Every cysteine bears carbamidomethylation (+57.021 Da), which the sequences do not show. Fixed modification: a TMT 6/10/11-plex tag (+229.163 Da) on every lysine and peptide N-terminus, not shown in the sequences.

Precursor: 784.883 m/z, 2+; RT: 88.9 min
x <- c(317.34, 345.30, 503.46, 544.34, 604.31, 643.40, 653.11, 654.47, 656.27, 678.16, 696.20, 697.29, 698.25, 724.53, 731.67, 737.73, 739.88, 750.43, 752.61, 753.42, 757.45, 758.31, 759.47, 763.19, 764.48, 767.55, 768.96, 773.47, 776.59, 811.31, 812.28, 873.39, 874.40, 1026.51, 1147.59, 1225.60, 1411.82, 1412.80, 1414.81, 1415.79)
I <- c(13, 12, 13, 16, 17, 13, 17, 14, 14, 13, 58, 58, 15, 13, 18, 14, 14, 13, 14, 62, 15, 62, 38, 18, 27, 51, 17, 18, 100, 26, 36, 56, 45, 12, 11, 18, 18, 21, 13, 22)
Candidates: {"DAQVDDCLFTR": "secure"}
Modifications: only the fixed ones
Molecular formula: C63[13C]4H106N17[15N]O23S
Explained intensity: 27%
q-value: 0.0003
Stretches of unproven order: A2-Q3, C7-R11
Labelled peaks: 696.20 y5, 811.31 y6, 345.30 b1, 544.34 b3, 643.40 b4, 758.31 b5, 873.39 b6, 759.47 b5 iso1

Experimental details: The biological source of the sample is Paratrimastix pyriformis. Conditions of this sample: material: cells; tmt channels: differential centrifugation subcellular fractions (LOPIT). The sample was digested using trypsin. Instrument used: Orbitrap Fusion. Fragmentation used: CID. Expect fragment mass errors of up to 0.5 m/z.